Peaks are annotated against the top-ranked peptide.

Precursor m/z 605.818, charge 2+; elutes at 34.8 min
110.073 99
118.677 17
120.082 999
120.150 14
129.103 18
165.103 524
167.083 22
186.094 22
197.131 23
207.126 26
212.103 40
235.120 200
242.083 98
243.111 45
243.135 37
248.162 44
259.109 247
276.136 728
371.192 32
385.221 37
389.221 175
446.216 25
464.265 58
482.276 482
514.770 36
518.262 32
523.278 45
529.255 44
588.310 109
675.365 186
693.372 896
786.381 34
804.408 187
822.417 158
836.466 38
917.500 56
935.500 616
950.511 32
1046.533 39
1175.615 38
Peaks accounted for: y2 +TK 248.162; y3 +H 385.221; y4 +P 482.276; y6 +PN 693.372; y7 +E 822.417; y8 +L 935.500; b2 +FQ 276.136; b3 +L 389.221; b4 +E 518.262; y1-H2O 129.103; y4-H2O 464.265; y6-H2O 675.365; y7-H2O 804.408; y9-NH3 1046.533; y9-H2O++ 523.278; b2-NH3 259.109; internal PH-CO 207.126; internal PN 212.103; internal PH 235.120; internal LE 243.135; internal QLE 371.192; internal PNPH 446.216; immonium H 110.073; immonium F 120.082
Leading candidate: FQLEPNPHTK - 99%
Elemental formula: C55H83N15O16
Calculated monoisotopic mass: 1209.6142 Da
Backbone bonds with an ion: 6 of 9
Protein match: Receptor tyrosine-protein kinase erbB-3 (ERBB3, P21860)
Location: 270-279
Taxon: Homo sapiens
Neutral mass: 1209.621 Da

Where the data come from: The analysed material came from Homo sapiens. Ions fragmented via HCD.